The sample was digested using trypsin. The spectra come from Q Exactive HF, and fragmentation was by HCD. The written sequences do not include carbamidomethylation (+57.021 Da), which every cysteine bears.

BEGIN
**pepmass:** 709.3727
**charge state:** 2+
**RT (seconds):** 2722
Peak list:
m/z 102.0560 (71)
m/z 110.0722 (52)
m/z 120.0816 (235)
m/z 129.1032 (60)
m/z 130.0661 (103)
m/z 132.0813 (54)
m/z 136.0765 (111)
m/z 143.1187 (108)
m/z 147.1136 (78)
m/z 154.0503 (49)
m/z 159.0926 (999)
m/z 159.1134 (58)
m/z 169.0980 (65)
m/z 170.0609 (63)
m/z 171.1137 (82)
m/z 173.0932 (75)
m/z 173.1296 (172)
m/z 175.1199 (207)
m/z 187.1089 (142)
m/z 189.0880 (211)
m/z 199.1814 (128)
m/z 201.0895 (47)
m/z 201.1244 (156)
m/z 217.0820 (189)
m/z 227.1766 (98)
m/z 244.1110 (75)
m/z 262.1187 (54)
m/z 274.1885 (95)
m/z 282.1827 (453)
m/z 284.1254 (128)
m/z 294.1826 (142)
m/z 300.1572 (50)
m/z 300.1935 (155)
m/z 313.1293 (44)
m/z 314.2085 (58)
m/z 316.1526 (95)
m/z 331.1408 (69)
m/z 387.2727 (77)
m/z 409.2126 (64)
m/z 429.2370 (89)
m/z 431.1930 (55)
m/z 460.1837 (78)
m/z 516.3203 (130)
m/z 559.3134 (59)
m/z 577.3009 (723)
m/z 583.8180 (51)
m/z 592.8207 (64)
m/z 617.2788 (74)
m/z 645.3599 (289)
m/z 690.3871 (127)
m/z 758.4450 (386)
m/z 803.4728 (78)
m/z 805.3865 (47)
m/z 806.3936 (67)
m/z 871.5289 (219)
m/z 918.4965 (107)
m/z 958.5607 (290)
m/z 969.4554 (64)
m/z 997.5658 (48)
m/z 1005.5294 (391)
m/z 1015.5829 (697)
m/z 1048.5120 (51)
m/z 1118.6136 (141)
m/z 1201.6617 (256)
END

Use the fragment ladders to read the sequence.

From precursor m/z 709.3727 and charge 2+, the neutral mass comes to 1416.731 Da.

Here is the y series, read from the C-terminus and starting from water plus a proton (19.018):
y1 175.1199: +156.1021 = R
y2 274.1885: +99.0686 = V
y3 387.2727: +113.0842 = L/I
y4 516.3203: +129.0476 = E
y5 645.3599: +129.0396 = E
y6 758.4450: +113.0851 = L/I
y7 871.5289: +113.0839 = L/I
y8 958.5607: +87.0318 = S
y9 1015.5829: +57.0222 = G
y10 1201.6617: +186.0788 = W
MH+ minus the last y ion: 216.08 = a mass that would fit D + T, or E + S

We read the b series from the N-terminus, starting from a proton (1.007):
b2 217.0820: +216.0747 = a mass that would fit D + T, or E + S
b4 460.1837: +243.1017 = a mass that would fit D + Q, or E + N, or G + W

Combined: [216.0747 Da]WGSLLEELVR. These steps give only the mass of each gap. L is written for L/I.

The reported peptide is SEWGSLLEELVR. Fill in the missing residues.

The gap of 216.0747 is SE, calculated 216.075.
Whole peptide: calculated 1416.725 Da, measured 1416.731.

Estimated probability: 99%
Explained peaks: W immonium 159.0926, y9 1015.5829, y6 758.4450, y8 958.5607, y5 645.3599, y10 1201.6617, y7 871.5289, a2 189.0880, y1 175.1199, b2 217.0820, internal SL-CO 173.1296, internal SL 201.1244, y4 516.3203, internal LL-CO 199.1814, internal LL 227.1766, y2 274.1885, b4 460.1837, y3 387.2727, internal WG 244.1110, E immonium 102.0560, internal WGS 331.1408, y10-NH3++ 592.8207, internal SLL 314.2085, y9-H2O 997.5658, internal WGS-H2O 313.1293
Likely co-fragmented peptide: VSLLSDLLPADFK, 2+, precursor 709.40. Ions: y1 147.1136, b2 187.1089, y2 294.1826, b3 300.1935, y3 409.2126, y5 577.3009, y6 690.3871, y7 803.4728, y8 918.4965, y9 1005.5294, y10 1118.6136